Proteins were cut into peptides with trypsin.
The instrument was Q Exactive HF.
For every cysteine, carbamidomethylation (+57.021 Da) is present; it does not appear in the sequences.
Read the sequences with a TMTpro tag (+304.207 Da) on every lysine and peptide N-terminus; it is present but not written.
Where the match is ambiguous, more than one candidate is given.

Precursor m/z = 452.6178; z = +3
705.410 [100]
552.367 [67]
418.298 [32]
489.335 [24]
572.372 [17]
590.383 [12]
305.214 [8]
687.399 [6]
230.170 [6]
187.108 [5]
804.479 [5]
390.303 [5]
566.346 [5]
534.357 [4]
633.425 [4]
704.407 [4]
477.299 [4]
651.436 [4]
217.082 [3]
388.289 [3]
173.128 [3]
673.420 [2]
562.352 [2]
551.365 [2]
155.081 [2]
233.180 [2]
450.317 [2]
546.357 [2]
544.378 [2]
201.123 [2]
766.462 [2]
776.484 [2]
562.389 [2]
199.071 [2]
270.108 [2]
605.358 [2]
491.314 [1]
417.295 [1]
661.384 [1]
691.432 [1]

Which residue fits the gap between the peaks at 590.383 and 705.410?
Taking the difference yields 115.027, in agreement with aspartate (D), residue mass 115.027.

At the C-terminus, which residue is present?
K, lysine.

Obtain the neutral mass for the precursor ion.
1354.832 Da, where the mass equals 3 times (m/z − 1.00728).

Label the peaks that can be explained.
552.367: y2 +TK, 651.436: y3 +V, 766.462: y4 +D, 418.298: b1 +L, 489.335: b2 +A, 590.383: b3 +T, 705.410: b4 +D, 804.479: b5 +V, 534.357: y2-H2O, 633.425: y3-H2O, 572.372: b3-H2O, 687.399: b4-H2O, 390.303: a1, 562.389: a3, 776.484: a5, 173.128: int(VT-CO), 199.071: int(TD-H2O), 201.123: int(VT), 217.082: int(TD), 305.214: intact tag

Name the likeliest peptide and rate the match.
  LATDVTK (high)

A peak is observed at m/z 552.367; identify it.
m/z 552.367 is due to y2, that is, the last 2 residues (TK), charge 1+.

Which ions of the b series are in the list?
b1, b2, b3, b4 and b5.

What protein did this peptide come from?
Albumin (Alb, P02770), residues 258 to 264.